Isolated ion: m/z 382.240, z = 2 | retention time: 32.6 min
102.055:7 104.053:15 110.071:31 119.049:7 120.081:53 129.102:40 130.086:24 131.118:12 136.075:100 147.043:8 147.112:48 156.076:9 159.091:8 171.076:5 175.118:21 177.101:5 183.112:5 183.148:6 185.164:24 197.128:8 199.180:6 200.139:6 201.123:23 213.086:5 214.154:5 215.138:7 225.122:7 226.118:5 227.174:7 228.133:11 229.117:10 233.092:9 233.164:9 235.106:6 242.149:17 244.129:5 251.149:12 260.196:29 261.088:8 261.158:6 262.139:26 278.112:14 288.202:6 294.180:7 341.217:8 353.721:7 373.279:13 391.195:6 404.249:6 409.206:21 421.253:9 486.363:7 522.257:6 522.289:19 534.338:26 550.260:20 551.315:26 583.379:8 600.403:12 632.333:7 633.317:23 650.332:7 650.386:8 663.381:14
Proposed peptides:
1) IVFSGIK [85%]
2) IVAGYIK [10%]
PTMs: none; Calculated mass: 762.4640 Da; Explained intensity: 28%; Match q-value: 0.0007; Source protein: Sushi, von Willebrand factor type A, EGF and pentraxin domain-containing protein 1-like isoform X1 (LOC116286217, A0A6P8GYC5); Protein positions: 2602-2608
Ion assignments under the best match:
102.055 7 n/a
104.053 15 n/a
110.071 31 n/a
119.049 7 n/a
120.081 53 immonium F
129.102 40 y1-18
130.086 24 y1-17
131.118 12 n/a
136.075 100 n/a
147.043 8 n/a
147.112 48 y1
156.076 9 n/a
159.091 8 n/a
171.076 5 n/a
175.118 21 n/a
177.101 5 n/a
183.112 5 n/a
183.148 6 n/a
185.164 24 a2
197.128 8 n/a
199.180 6 n/a
200.139 6 n/a
201.123 23 n/a
213.086 5 n/a
214.154 5 n/a
215.138 7 n/a
225.122 7 n/a
226.118 5 n/a
227.174 7 n/a
228.133 11 n/a
229.117 10 n/a
233.092 9 n/a
233.164 9 n/a
235.106 6 n/a
242.149 17 n/a
244.129 5 n/a
251.149 12 n/a
260.196 29 y2
261.088 8 n/a
261.158 6 n/a
262.139 26 n/a
278.112 14 n/a
288.202 6 n/a
294.180 7 n/a
341.217 8 n/a
353.721 7 n/a
373.279 13 n/a
391.195 6 int. VFSG
404.249 6 y4
409.206 21 n/a
421.253 9 n/a
486.363 7 n/a
522.257 6 n/a
522.289 19 n/a
534.338 26 n/a
550.260 20 n/a
551.315 26 y5
583.379 8 n/a
600.403 12 n/a
632.333 7 n/a
633.317 23 n/a
650.332 7 n/a
650.386 8 y6
663.381 14 n/a

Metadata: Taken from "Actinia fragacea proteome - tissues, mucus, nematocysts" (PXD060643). Sample species: Actinia fragacea. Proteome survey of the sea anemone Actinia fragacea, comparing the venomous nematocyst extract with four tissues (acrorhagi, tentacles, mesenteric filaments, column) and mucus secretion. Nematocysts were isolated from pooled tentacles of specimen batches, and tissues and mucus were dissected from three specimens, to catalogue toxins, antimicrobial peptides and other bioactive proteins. Experimental condition: extract: SDT buffer protein extract, trypsin digest. For digestion, trypsin was used. Source instrument: Q Exactive HF.